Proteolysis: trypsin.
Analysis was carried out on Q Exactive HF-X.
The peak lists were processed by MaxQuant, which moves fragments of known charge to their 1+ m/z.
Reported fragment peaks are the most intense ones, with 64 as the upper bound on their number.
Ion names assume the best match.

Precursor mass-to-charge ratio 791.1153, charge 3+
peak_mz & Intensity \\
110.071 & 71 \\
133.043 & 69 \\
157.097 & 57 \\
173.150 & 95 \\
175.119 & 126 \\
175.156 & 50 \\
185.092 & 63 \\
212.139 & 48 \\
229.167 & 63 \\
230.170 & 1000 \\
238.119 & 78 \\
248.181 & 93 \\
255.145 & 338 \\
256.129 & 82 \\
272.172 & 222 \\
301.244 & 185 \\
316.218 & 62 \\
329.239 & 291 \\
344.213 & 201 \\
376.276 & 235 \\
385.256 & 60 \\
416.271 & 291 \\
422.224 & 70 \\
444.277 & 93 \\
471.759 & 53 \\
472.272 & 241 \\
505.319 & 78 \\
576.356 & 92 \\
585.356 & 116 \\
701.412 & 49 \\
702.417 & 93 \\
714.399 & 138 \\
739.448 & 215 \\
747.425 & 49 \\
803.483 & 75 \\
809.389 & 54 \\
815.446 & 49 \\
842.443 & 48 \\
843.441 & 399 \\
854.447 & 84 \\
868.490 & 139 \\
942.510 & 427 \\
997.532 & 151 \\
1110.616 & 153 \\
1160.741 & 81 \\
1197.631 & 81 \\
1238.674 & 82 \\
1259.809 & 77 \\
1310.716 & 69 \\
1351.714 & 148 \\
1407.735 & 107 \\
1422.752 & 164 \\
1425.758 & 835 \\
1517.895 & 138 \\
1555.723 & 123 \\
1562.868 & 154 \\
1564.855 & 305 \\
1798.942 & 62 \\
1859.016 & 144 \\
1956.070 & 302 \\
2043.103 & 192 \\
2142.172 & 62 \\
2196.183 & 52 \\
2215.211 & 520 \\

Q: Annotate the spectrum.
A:
376.276,y1+ +K[TMT6plex]
505.319,y2+ +E
576.356,y3+ +A
803.483,y5+ +NL
1160.741,y6+ +K[TMT6plex]
1259.809,y7+ +V
1517.895,y9+ +EE
1859.016,y12+ +PED
1956.070,y13+ +P
2043.103,y14+ +S
329.239,b1+ +[TMT6plex]-V
416.271,b2+ +S
854.447,b6+
301.244,a1+
230.170,tag ion

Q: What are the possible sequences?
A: [TMT6plex]-VSPPEDEEVK[TMT6plex]NLAEK[TMT6plex] (99%)

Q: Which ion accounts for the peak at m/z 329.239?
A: The peak at m/z 329.239 belongs to b1+, i.e. the first residue (V), charge 1+.

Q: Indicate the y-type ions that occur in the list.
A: y1, y2, y3, y5, y6, y7, y9, y12, y13 and y14.

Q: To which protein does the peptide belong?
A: SURP and G-patch domain-containing protein 1 (SUGP1, Q8IWZ8), residues 255 to 269.